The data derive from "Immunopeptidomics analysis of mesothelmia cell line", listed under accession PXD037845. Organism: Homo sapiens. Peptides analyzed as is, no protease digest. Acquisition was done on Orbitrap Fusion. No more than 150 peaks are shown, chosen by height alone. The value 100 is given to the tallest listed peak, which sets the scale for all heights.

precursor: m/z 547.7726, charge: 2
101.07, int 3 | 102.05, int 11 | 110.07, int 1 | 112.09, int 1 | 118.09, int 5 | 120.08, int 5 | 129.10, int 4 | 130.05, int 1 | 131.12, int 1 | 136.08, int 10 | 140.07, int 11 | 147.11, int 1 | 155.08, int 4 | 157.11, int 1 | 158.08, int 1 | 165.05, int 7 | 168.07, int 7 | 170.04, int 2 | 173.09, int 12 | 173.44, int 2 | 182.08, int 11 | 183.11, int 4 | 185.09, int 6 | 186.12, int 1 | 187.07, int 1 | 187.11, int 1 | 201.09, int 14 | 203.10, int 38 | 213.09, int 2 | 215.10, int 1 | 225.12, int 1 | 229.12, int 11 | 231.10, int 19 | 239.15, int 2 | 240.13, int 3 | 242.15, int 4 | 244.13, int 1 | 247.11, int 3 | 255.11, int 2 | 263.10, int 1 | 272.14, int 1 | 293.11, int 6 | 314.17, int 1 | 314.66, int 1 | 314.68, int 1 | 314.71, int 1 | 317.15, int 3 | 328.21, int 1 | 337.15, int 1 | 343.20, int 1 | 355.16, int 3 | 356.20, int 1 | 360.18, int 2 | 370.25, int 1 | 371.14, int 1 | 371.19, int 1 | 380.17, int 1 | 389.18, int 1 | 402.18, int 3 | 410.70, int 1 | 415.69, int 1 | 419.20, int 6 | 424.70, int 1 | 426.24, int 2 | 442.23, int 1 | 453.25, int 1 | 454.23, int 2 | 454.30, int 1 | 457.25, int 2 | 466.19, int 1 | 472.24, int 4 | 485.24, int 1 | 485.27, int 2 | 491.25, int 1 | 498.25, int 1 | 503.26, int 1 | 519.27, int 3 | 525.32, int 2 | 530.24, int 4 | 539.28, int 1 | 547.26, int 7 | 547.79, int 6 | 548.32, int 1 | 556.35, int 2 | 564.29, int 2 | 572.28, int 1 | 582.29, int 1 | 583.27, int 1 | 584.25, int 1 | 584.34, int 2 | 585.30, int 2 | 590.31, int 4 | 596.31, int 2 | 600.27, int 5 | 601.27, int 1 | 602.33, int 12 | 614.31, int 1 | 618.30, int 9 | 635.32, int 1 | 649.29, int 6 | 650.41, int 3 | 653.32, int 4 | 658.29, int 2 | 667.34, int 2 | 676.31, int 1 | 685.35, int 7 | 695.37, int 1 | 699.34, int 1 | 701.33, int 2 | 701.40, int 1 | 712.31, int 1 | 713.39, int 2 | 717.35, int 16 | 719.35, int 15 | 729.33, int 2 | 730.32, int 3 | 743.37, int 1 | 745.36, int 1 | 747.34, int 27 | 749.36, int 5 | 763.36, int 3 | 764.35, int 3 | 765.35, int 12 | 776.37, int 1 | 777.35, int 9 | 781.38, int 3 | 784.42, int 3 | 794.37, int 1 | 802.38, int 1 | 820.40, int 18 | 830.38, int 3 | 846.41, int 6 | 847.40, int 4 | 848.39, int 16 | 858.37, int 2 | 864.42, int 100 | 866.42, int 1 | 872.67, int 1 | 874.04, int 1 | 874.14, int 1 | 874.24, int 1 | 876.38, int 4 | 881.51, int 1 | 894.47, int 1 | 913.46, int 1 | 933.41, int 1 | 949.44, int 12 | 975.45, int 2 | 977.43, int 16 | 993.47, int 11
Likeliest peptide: AEIQKDVEY, 90%
Mods: none | Chemical formula: C48H75N11O18 | Calculated monoisotopic mass: 1093.5292 Da | Explained intensity: 14%
Annotation: {"101.07": "imm Q", "102.05": "imm E", "136.08": "imm Y", "173.09": "a2", "182.08": "y1", "201.09": "b2", "293.11": "y2-H2O", "314.17": "b3", "442.23": "b4", "653.32": "y5", "667.34": "b6-H2O", "685.35": "b6", "763.36": "y6-H2O", "764.35": "y6-NH3", "781.38": "y6", "784.42": "b7", "913.46": "b8"}
Likely co-fragmented peptide: TEFDRQAEV (2+), giving y1 118.09, b2 231.10, y5 602.33, b5 649.29, y6 717.35, b6 777.35, b7 848.39, y7 864.42, b8 977.43, y8 993.47